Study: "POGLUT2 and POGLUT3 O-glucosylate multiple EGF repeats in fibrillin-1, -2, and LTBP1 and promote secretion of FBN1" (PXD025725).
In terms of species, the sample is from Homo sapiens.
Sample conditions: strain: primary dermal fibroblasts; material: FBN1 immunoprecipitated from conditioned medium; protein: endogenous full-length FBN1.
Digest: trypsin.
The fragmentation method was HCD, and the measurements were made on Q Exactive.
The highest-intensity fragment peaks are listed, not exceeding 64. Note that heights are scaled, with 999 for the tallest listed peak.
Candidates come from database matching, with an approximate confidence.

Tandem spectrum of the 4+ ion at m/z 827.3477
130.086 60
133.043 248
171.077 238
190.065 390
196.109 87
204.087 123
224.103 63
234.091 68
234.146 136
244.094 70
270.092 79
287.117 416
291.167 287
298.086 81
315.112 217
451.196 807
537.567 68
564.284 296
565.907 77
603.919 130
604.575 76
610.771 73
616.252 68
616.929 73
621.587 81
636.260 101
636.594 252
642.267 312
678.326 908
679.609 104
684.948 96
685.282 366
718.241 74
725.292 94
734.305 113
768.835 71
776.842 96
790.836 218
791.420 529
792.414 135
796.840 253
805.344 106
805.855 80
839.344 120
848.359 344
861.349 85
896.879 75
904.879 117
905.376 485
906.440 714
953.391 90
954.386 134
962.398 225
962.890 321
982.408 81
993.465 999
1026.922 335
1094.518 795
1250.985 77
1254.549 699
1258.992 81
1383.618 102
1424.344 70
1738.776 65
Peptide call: [+57.0215]-C[+57.0215]PPGFTQHHTSC[+57.0215]IDNNEC[+57.0215]TSDINLC[+57.0215]GSK - uncertain, 60%
Precursor neutral mass: 3305.362 Da
Ions assigned:
* 993.465 = y9+
* 678.326 = y6+
* 451.196 = y4+
* 1094.518 = y10+
* 906.440 = y8+
* 1254.549 = y11+
* 791.420 = y7+
* 905.376 = b15++
* 287.117 = a2+
* 190.065 = a1+
* 848.359 = b14++
* 1026.922 = b17++
* 564.284 = y5+
* 291.167 = y3+
* 133.043 = imm(C(cam))
* 962.398 = b16++
* 790.836 = b13++
* 315.112 = b2+
* 234.146 = y2+
* 603.919 = b15+++
* 839.344 = b14-H2O++
* 734.305 = b12++
* 684.948 = b17+++
* 725.292 = b12-H2O++
* 953.391 = b16-H2O++
* 982.408 = b8+
* 565.907 = b14+++
* 896.879 = b15-NH3++
* 610.771 = b10++
* 244.094 = NE internal
* 616.252 = b5+
* 130.086 = y1-NH3+